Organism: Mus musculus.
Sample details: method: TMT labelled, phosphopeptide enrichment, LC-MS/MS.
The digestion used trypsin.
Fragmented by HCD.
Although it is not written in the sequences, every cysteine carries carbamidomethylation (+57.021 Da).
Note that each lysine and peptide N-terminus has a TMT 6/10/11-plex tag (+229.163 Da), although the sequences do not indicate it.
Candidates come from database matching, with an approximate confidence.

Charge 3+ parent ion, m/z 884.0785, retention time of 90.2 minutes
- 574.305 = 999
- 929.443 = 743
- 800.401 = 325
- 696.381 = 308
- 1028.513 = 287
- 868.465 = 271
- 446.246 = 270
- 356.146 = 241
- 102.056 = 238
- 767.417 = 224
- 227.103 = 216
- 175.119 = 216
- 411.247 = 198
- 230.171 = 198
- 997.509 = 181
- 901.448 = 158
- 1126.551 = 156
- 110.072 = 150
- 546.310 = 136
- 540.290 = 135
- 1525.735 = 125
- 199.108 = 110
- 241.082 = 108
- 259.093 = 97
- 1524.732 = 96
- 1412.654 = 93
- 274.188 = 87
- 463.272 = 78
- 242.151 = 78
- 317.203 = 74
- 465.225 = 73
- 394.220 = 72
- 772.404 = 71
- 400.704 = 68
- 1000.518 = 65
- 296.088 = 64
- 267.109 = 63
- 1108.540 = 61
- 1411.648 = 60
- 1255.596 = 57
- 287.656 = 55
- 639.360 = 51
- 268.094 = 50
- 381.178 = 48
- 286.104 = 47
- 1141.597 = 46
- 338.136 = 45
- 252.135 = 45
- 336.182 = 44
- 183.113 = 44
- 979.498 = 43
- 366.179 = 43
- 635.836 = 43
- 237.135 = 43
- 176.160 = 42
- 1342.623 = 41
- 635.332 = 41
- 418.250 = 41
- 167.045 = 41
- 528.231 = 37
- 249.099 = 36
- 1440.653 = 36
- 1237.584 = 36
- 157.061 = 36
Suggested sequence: SEQPEEVLS(ph)SEEETAGVEHVR
Certainty: 0.85
Alternatives: SEQPEEVLSS(ph)EEETAGVEHVR, 0.15
Too few site-determining ions to place the modification firmly.
PTMs: phosphorylation on S9
Theoretical neutral mass: 2649.2010 Da
Error: +4.8 ppm
Bond coverage: 19 of 20
Observed mass: 2649.214 Da
Annotation (best match):
| m/z | ion |
|---|---|
| 175.119 | y1 |
| 274.188 | y2 |
| 411.247 | y3 |
| 540.290 | y4 |
| 639.360 | y5 |
| 696.381 | y6 |
| 767.417 | y7 |
| 868.465 | y8 |
| 997.509 | y9 |
| 1126.551 | y10 |
| 1255.596 | y11 |
| 1342.623 | y12 |
| 317.203 | b1 |
| 446.246 | b2 |
| 574.305 | b3 |
| 800.401 | b5 |
| 929.443 | b6 |
| 1028.513 | b7 |
| 1141.597 | b8 |
| 394.220 | y3-NH3 |
| 979.498 | y9-H2O |
| 1108.540 | y10-H2O |
| 1237.584 | y11-H2O |
| 1411.648 | y13-H3PO4 |
| 1524.732 | y14-H3PO4 |
| 418.250 | a2 |
| 546.310 | a3 |
| 772.404 | a5 |
| 901.448 | a6 |
| 1000.518 | a7 |
| 199.108 | int(PE-CO) |
| 227.103 | int(PE) |
| 237.135 | int(HV) |
| 241.082 | int(EE-H2O) |
| 249.099 | int(EH-H2O) |
| 259.093 | int(EE) |
| 267.109 | int(EH) |
| 338.136 | int(PEE-H2O) |
| 356.146 | int(PEE) |
| 366.179 | int(VEH) |
| 102.056 | imm(E) |
| 110.072 | imm(H) |
| 230.171 | tag ion |
| 1412.654 | y13-H3PO4 iso1 |
| 1525.735 | y14-H3PO4 iso1 |